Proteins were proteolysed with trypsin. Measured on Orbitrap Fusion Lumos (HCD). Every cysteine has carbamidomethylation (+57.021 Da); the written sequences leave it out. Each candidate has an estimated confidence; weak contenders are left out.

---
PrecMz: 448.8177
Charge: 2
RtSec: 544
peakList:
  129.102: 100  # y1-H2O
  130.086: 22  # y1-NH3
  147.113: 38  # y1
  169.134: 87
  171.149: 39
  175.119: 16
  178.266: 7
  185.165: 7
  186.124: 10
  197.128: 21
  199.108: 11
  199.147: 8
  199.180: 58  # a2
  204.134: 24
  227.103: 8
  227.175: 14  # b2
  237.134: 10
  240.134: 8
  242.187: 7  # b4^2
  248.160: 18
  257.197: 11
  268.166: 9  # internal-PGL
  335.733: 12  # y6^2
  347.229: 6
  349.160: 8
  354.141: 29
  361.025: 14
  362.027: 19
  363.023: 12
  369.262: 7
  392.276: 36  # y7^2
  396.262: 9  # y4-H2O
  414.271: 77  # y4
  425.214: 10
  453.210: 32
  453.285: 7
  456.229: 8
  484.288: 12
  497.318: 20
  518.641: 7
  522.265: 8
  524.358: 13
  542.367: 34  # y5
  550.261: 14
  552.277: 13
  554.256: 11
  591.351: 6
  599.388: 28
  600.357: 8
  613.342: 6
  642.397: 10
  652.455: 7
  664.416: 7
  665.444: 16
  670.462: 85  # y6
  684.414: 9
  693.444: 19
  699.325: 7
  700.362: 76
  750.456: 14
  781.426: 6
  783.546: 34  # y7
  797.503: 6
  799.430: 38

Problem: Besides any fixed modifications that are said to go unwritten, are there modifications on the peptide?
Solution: Negative.

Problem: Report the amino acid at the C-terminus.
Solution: K = lysine.

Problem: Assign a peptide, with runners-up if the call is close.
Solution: ILKKPGLK
Match confidence: 0.98

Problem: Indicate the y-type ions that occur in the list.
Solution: y1, y4, y5, y6 and y7.

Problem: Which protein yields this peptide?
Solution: Estradiol 17 beta-dehydrogenase 5 (Akr1c6, P70694), residues 176 to 183.

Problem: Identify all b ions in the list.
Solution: b2 and b4.